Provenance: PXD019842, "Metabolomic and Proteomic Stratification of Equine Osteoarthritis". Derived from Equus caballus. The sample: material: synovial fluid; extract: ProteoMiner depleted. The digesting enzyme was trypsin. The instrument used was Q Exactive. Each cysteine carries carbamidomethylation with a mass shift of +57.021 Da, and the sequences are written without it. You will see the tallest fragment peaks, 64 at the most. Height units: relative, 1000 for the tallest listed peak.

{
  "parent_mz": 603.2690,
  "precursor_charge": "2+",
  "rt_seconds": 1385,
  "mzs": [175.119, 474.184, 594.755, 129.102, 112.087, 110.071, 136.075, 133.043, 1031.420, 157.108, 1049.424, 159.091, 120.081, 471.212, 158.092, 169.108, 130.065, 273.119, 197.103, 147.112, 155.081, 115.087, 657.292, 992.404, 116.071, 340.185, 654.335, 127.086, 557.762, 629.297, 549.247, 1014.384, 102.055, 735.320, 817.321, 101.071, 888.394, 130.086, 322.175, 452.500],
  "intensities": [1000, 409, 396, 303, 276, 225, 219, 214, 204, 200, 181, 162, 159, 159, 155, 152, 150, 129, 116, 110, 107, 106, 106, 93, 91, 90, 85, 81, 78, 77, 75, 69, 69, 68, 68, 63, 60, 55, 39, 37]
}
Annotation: {"175.119": "y1", "549.247": "y4", "735.320": "y5", "992.404": "y7", "1049.424": "y8", "471.212": "b4", "657.292": "b5", "817.321": "b6", "1031.420": "b8", "157.108": "y1-H2O", "158.092": "y1-NH3", "273.119": "y2-NH3", "197.103": "b2-NH3", "1014.384": "b8-NH3", "629.297": "a5", "594.755": "precursor-NH3++", "127.086": "int. GP-CO", "155.081": "int. GP", "112.087": "imm(R-NH3)", "133.043": "imm(C(cam))", "159.091": "imm(W)"}
Best candidate: RGPCWCVDR, probability 0.99
Chemical formula: C49H76N18O14S2 | Calculated monoisotopic mass: 1204.5230 Da | Precursor mass error: +0.4 ppm | Cleavages seen: 6 of 8 | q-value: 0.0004 | From protein: Insulin-like growth factor-binding protein 6 (IGFBP6, A0A9L0RQ35) | Location: 236-244 | Measured neutral mass: 1204.523 Da | Residues the ladder does not order: P3-C4, V7-D8